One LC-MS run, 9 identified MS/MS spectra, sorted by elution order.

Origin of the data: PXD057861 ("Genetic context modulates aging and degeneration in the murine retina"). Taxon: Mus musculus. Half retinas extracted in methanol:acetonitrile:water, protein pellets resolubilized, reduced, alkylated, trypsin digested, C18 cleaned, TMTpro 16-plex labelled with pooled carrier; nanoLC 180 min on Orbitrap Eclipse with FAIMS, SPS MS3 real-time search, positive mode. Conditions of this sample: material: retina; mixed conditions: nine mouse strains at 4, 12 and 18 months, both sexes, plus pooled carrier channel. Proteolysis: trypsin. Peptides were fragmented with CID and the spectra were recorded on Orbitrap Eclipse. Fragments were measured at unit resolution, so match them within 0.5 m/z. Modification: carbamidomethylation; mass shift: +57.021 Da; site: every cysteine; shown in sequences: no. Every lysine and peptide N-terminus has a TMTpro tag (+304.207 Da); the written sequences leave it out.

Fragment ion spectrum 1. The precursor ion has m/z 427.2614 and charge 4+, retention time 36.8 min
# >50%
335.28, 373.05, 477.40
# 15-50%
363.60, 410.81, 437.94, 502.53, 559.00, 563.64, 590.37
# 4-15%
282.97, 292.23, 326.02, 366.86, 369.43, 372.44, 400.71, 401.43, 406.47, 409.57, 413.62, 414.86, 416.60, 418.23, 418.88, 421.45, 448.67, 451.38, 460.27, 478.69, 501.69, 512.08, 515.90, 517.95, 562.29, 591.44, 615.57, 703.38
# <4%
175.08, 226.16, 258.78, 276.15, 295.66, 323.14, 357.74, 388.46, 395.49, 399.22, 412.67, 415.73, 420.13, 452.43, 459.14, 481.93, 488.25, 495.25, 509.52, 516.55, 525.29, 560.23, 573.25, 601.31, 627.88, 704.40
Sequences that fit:
1. KHELLNSTR, probability 0.99
What each peak is:
b4+++ 373.05
y4+ 477.40
b3++ 502.53
b2++ 437.94
y5+ 590.37
b5+++ 410.81
b4++ 559.00
b1++ 369.43
y5+ 13C 591.44
y2+ 276.15

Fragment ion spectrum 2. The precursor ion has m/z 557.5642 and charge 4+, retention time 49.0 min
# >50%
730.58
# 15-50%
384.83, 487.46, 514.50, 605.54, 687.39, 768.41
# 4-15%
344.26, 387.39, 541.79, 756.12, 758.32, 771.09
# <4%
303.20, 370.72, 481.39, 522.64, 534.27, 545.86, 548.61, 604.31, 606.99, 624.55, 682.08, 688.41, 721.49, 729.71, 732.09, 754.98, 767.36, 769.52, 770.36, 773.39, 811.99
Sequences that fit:
1. TQAYPDQKPGTSGLR, probability 0.90
What each peak is:
y11++ 730.58
y11+++ 487.46
b3+ 605.54
b4+ 768.41
y7+ 687.39
b4++ 384.83
b8++ 771.09
y12+++ 541.79
y7++ 344.26
b4+ 13C 769.52
y7+ 13C 688.41
b2+ 534.27
y11-H2O++ 721.49
y10++ 682.08

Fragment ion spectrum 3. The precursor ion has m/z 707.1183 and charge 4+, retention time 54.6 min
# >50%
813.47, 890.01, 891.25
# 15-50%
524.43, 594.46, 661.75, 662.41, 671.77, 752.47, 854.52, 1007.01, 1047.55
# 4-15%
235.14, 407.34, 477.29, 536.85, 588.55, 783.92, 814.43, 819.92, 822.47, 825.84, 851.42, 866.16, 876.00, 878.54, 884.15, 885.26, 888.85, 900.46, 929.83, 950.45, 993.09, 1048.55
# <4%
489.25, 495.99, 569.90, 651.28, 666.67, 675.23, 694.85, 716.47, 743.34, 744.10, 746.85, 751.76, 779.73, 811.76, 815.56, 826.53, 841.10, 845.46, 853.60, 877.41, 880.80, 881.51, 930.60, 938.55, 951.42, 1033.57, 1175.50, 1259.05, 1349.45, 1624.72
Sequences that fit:
1. GDYKDNSDFGAPHPQVQSVR, probability 0.99
What each peak is:
b11++ 890.01
y7+ 813.47
b8++ 752.47
b13+++ 671.77
y12++ 661.75
b10++ 854.52
y9+ 1047.55
b5++ 594.46
b13++ 1007.01
y9++ 524.43
y18+++ 783.92
y7+ 13C 814.43
y7++ 407.34
y11++ or y5+ 588.55
b4++ 536.85
b2+ 477.29
y15++ 819.92
b9++ 825.84
y9+ 13C 1048.55
y8+ 950.45
b6++ 651.28
b7++ 694.85
y4+ 489.25
b12++ 938.55
y6+ 716.47
y16++ 877.41
y8+ 13C 951.42

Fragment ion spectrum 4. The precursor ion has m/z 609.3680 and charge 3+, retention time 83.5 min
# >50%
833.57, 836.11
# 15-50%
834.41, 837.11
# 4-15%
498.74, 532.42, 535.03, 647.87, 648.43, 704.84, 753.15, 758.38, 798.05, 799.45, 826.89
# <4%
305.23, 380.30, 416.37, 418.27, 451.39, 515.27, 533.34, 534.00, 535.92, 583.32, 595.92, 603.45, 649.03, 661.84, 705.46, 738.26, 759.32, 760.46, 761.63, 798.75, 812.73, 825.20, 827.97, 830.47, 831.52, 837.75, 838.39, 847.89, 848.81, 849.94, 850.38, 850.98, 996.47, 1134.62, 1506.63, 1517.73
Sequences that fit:
1. LSMKPEPLFR, probability 0.98
What each peak is:
b4++ 535.03
b6++ 647.87
y4+ 532.42
b9++ 826.89
b8++ 753.15
y6+ 758.38
y9++ 704.84
y6+ 13C 759.32
y4+ 13C 533.34

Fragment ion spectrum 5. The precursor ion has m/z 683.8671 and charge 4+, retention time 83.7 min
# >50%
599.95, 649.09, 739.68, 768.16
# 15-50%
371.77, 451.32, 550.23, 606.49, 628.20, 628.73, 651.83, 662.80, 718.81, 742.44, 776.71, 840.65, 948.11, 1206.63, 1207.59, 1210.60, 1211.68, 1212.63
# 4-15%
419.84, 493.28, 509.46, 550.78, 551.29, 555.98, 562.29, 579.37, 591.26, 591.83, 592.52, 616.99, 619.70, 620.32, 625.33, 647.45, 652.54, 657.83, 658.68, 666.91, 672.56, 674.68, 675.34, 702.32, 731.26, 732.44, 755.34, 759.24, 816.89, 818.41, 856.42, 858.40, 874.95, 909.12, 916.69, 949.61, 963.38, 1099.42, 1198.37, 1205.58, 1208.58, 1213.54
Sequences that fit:
1. ESTSFQDVGPQAPVGSVYQK, probability 0.99
What each peak is:
y12++ 768.16
y11++ 739.68
b8++ 599.95
y1+ 451.32
b12++ 776.71
y3+ 742.44
y3++ 371.77
b5+ 856.42
y2+ 579.37
a2+ or y6++ 493.28
b7+ 1099.42
y2-NH3+ 562.29

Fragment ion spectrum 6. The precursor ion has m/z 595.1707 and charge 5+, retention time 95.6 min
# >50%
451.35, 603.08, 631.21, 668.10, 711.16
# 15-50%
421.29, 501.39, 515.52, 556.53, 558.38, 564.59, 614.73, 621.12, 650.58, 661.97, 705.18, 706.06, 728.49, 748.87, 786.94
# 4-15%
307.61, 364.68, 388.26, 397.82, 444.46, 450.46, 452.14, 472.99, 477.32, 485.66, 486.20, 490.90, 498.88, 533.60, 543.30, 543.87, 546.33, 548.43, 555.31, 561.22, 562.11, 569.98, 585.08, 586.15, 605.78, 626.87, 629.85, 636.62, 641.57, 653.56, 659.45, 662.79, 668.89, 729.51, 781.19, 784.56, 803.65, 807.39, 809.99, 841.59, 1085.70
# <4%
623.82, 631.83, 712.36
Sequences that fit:
1. PVINIEDLTEKDKLK, probability 0.99
What each peak is:
y10+++ 711.16
y9+++ 668.10
y1+ 451.35
y4++ 556.53
y2+ 564.59
b5++ 421.29
b4+ 728.49
b2+ 501.39
b10-H2O++ 706.06
y12+++ 786.94
y11+++ 748.87
b9++ 650.58
b9-H2O++ 641.57
y8+++ 629.85
b13+++ 803.65
b7++ 543.30
b4+ 13C 729.51
y3++ 498.88
b5+ 841.59
b7+ 1085.70

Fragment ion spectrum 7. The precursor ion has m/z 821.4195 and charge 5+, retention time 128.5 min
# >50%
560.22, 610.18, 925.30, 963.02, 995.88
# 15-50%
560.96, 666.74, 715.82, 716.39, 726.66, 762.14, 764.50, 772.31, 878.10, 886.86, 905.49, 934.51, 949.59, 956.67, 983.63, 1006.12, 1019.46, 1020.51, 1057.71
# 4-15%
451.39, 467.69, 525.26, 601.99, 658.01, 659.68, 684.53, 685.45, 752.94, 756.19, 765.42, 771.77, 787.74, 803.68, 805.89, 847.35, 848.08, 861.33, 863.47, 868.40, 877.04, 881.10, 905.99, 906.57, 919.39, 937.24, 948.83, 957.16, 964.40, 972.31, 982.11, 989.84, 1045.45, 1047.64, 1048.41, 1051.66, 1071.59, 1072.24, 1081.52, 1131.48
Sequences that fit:
1. AEGSDVANAVLDGADCIMLSGETAKGDYPLEAVR, probability 0.90
What each peak is:
y25+++ 995.88
y9+ 1019.46
y22+++ 886.86
y10++ 726.66
b7+ 934.51
y11++ 762.14
b5+ 764.50
y9+ 13C 1020.51
y6+ 684.53
y13++ 877.04
b17++ 982.11
y7+ 847.35
b18++ 1047.64
b6+ 863.47

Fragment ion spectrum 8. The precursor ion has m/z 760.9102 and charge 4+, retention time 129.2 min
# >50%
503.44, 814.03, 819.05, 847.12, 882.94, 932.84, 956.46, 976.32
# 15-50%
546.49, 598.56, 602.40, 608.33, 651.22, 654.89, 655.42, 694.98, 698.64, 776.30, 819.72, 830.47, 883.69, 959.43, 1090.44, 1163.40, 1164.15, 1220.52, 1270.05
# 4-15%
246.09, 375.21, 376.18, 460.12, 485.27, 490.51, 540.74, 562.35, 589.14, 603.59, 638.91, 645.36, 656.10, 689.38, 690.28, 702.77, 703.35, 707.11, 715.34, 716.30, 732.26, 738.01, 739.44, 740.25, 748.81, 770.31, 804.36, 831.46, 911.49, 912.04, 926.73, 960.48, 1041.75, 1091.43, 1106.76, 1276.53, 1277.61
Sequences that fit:
1. KLETDISQIQGEMEDIVQEAR, probability 0.99
What each peak is:
b12++ 976.32
b9++ 819.05
b10++ 882.94
y4+ 503.44
y5+ 602.40
b6++ 654.89
y7+ 830.47
b5++ 598.56
y8+ 959.43
b16++ 1220.52
b17++ 1270.05
b7++ 698.64
y9+ 1090.44
y11+ 1276.53
y6+ 715.34
b13++ 1041.75
y3+ 375.21
y8+ 13C 960.48
y7+ 13C 831.46
b11++ 911.49
y9+ 13C 1091.43
y5+ 13C 603.59
y11++ 638.91
y2+ 246.09
y11+ 13C 1277.61
b3++ 490.51
y6+ 13C 716.30
y12++ 702.77
y4-H2O+ 485.27

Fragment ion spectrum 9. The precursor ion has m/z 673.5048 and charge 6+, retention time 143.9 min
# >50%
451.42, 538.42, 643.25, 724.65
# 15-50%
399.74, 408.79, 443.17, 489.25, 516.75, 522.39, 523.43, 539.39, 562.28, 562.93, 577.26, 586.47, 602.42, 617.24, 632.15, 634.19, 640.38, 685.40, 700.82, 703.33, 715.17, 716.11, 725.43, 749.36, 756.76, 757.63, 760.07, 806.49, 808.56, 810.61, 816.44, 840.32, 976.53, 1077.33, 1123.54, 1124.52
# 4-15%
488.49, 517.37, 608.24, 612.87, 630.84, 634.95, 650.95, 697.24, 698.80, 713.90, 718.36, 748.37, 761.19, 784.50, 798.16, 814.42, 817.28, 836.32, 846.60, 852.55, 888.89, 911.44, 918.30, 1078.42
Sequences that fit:
1. SPLTICFPEYPGSNTYEDAAAYIQTQFESK, probability 0.99
What each peak is:
y2+ 538.42
y9++ 724.65
y1+ 451.42
y7++ 586.47
y10++ 760.07
b5+ 816.44
b7+ 1123.54
b4+ 703.33
b3+ 602.42
y6++ 522.39
y2+ 13C 539.39
b2+ 489.25
b4-H2O+ 685.40
b7+ 13C 1124.52
b6+ 976.53
y4+ 814.42
b5+ 13C 817.28